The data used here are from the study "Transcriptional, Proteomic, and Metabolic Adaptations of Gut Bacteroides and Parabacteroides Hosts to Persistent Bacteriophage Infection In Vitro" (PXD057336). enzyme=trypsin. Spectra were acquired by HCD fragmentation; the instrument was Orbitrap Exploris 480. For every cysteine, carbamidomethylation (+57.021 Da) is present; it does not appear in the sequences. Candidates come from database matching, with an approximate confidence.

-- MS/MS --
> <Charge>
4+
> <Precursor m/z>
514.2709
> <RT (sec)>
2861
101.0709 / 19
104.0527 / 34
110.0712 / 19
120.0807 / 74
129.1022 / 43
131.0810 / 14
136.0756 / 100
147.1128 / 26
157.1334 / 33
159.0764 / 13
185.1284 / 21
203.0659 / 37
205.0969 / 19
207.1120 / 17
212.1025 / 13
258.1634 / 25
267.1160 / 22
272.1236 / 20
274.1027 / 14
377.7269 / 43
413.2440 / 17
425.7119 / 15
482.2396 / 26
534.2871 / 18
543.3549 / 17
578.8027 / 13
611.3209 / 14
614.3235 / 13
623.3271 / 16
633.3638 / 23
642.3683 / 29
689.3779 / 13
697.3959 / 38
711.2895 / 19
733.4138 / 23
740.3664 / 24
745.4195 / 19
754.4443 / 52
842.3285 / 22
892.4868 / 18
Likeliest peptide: LRSTTDKAEATAMYPGITK (prob. 0.60); or anything else (prob. 0.40)
Assigned peaks: y1 (147.11), y5(2+) (258.16), b12(2+) (623.33), y1-H2O (129.10), b11-H2O(2+) (578.80), b12-H2O(2+) (614.32), AEA internal (272.12), imm. M (104.05), imm. Y (136.08)